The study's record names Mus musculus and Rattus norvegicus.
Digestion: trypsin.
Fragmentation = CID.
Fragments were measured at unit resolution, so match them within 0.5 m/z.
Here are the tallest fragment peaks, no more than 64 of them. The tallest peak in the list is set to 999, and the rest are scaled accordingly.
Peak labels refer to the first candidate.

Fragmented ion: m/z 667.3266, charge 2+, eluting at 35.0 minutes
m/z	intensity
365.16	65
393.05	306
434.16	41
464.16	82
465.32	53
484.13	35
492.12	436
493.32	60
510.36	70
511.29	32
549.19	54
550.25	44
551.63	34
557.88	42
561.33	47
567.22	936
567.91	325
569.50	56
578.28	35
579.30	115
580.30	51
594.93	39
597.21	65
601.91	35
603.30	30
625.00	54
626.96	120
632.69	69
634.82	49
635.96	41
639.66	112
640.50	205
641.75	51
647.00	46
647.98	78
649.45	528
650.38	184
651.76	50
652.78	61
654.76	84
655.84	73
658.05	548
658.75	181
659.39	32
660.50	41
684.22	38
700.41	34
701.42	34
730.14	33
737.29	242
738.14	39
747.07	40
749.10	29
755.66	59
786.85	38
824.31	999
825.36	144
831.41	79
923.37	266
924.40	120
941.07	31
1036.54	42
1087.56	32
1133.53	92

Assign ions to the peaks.
824.31 is y(8), 567.22 is y(11)++, 658.05 is p-H2O++, 923.37 is y(9), 737.29 is y(7), 825.36 is y(8) isotope, 924.40 is y(9) isotope, 579.30 is b(6)-H2O, 1133.53 is y(11), 510.36 is b(5), 597.21 is b(6), 549.19 is y(5), 580.30 is b(6)-H2O isotope, 1036.54 is y(10), 434.16 is y(4), 738.14 is y(7) isotope, 684.22 is b(7), 511.29 is b(5) isotope

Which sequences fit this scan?
1. EAPIVSSTDGTEK 99%